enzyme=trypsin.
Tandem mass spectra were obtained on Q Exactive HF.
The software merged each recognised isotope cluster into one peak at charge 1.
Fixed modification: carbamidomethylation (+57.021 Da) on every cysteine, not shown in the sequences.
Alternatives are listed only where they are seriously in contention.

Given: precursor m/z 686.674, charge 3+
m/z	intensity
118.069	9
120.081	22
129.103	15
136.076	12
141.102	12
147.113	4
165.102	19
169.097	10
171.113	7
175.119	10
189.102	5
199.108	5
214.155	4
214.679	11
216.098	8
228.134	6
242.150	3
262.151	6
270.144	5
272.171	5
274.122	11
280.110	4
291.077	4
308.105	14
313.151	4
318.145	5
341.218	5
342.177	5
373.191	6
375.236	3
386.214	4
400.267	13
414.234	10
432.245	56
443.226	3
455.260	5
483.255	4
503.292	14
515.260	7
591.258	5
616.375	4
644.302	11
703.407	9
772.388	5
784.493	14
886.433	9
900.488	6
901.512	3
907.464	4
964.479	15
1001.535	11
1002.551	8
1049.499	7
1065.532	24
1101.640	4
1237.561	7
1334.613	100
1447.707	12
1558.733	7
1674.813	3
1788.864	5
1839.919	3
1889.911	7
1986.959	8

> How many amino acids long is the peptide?
Length: 19 residues.

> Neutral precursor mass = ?
2057.000 Da, obtained as 3 × (m/z − 1.00728).

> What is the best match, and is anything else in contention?
TSIVERFCTGGM(+15.99)SLGAISR
P(correct): 0.98
Also possible: -

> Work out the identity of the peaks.
175.12,y1
262.15,y2
375.24,y3
503.29,y5
616.38,y6
703.41,y7
907.46,y9
964.48,y10
1065.53,y11
900.49,y10-CH4SO
1001.54,y11-CH4SO
120.08,immonium F

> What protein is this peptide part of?
glutamate synthase (ferredoxin) (LOC100827937, I1GRK9), residues 949 to 967.

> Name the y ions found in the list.
y1, y2, y3, y5, y6, y7, y9, y10 and y11.